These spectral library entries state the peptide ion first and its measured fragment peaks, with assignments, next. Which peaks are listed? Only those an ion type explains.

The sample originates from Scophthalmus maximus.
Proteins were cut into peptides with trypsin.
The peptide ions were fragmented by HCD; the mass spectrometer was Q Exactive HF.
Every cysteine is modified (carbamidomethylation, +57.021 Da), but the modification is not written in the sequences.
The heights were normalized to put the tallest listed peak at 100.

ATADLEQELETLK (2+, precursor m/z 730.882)
129.102/19 = y1-H2O
130.086/11 = y1-NH3
145.097/42 = a2
147.113/26 = y1
155.082/38 = b2-H2O
173.092/55 = b2
187.145/7 = int. TL-CO
201.123/11 = int. DL-CO
215.140/13 = int. TL
226.119/36 = b3-H2O
229.119/9 = int. DL
243.135/11 = int. LE
258.109/6 = int. EQ
260.197/9 = y2
288.118/20 = int. TAD
300.155/10 = int. ADL
341.145/7 = b4-H2O
359.156/39 = b4
361.244/24 = y3
371.193/7 = int. LEQ
401.205/7 = int. TADL
429.201/6 = int. ADLE
454.232/11 = b5-H2O
472.237/11 = b5
490.288/22 = y4
583.273/9 = b6-H2O
601.284/8 = b6
603.372/21 = y5
721.872/12 = precursor-H2O++
842.466/8 = y7-H2O
843.449/21 = y7-NH3
860.474/63 = y7
971.502/17 = y8-H2O
989.515/100 = y8
1102.597/38 = y9
1199.621/6 = y10-H2O
1200.620/6 = y10-H2O 13C
1217.628/52 = y10
1288.667/44 = y11
Confidence: 0.99

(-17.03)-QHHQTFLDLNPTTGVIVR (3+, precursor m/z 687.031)
110.071/3 = H immonium
120.080/7 = F immonium
171.113/6 = int. PT-CO
175.119/8 = y1
181.097/4 = int. PT-H2O
199.107/8 = int. PT
201.123/7 = int. LD-CO
228.134/7 = int. LN
229.118/6 = int. LD
274.187/3 = y2
343.162/4 = int. DLN
372.667/3 = b6-H2O++
381.668/6 = b6++
386.156/7 = b3
387.271/8 = y3
412.755/4 = y8-H2O++
421.758/36 = y8++
486.340/4 = y4
486.720/4 = b8-H2O++
495.725/48 = b8++
514.215/13 = b4
543.361/20 = y5
552.270/4 = b9++
597.249/6 = b5-H2O
600.780/3 = b10-NH3++
609.288/5 = b10++
615.264/14 = b5
644.409/35 = y6
681.352/4 = precursor-NH3+++
734.342/3 = a6
744.319/10 = b6-H2O
745.460/19 = y7
762.331/20 = b6
824.500/12 = y8-H2O
842.509/100 = y8
875.415/15 = b7
939.532/4 = y9-NH3
956.553/15 = y9
972.426/3 = b8-H2O
990.443/59 = b8
1075.538/3 = a9
1103.532/14 = b9
1217.568/22 = b10
Confidence: 0.99

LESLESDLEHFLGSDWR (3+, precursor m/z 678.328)
110.071/44 = H immonium
120.081/59 = F immonium
201.123/18 = int. SL
215.139/91 = a2
243.134/62 = b2
312.155/19 = b3-H2O
330.165/24 = b3
361.196/92 = y2
620.274/19 = y5
731.342/36 = y12++
733.364/19 = y6
862.427/18 = y7-H2O
880.433/27 = y7
895.921/100 = y15++
1017.501/24 = y8
Confidence: 0.99